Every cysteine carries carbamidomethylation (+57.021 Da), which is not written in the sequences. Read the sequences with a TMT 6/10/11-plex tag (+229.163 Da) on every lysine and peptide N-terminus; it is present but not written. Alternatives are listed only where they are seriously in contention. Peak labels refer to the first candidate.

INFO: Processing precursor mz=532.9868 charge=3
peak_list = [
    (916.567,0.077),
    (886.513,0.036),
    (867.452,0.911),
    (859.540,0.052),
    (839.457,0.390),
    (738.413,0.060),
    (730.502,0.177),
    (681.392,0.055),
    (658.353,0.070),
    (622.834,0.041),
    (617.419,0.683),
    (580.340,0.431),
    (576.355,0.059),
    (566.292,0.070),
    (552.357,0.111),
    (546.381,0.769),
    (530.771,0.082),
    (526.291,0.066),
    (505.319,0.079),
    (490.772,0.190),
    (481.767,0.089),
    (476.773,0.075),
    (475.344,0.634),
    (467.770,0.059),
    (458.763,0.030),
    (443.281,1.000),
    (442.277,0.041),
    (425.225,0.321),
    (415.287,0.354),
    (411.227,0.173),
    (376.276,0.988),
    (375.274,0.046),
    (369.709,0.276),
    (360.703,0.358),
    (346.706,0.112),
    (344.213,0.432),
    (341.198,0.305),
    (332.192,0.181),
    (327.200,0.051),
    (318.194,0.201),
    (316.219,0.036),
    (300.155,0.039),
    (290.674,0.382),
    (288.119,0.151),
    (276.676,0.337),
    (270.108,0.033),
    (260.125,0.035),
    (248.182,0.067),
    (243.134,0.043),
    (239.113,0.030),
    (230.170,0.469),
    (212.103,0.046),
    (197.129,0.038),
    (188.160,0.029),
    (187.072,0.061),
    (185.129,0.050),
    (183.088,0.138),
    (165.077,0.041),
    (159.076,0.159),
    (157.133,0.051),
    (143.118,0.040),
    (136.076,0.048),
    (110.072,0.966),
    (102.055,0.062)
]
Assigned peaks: 376.276 [y1+ +K] | 475.344 [y2+ +V] | 546.381 [y3+ +A] | 617.419 [y4+ +A] | 730.502 [y5+ +L] | 859.540 [y6+ +E] | 916.567 [y7+ +G] | 344.213 [b1+ +N] | 443.281 [b2+ +V] | 580.340 [b3+ +H] | 290.674 [b3++] | 681.392 [b4+ +T] | 341.198 [b4++] | 738.413 [b5+ +G] | 369.709 [b5++] | 867.452 [b6+ +E] | 490.772 [b7++ +L] | 526.291 [b8++ +A] | 332.192 [b4-H2O++] | 360.703 [b5-H2O++] | 425.225 [b6-H2O++] | 481.767 [b7-H2O++] | 316.219 [a1+] | 415.287 [a2+] | 839.457 [a6+] | 157.133 [LA-CO internal] | 159.076 [TG internal] | 185.129 [LA internal] | 187.072 [GE internal] | 239.113 [HT internal] | 243.134 [EL internal] | 270.108 [TGE-H2O internal] | 288.119 [TGE internal] | 300.155 [GEL internal] | 102.055 [E immonium] | 110.072 [H immonium] | 230.170 [tag ion]
Peptide: NVHTGELAAVK
Estimated confidence: 99%
Not ruled out: n/a
Modifications: only the fixed ones | Formula: C65[13C]8H123N17[15N]2O20 | Mass error: -0.9 ppm | Share of listed intensity explained: 84% | Cleavages seen: 10 of 10 | From protein: Mitogen-activated protein kinase kinase kinase kinase 5 (MAP4K5, Q9Y4K4) | Location: 39-49 | Protein's organism: Homo sapiens | Measured neutral mass: 1595.939 Da

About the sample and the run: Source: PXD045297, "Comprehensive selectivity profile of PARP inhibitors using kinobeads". The biological source of the sample is Homo sapiens. Kinobeads competition pull-down with PARP inhibitors (olaparib, talazoparib, niraparib) in a lysate mix of human cell lines and placenta, in a 9-point dose-response with TMT quantification. The aim is to find kinase off-targets of each inhibitor. The digestion used trypsin.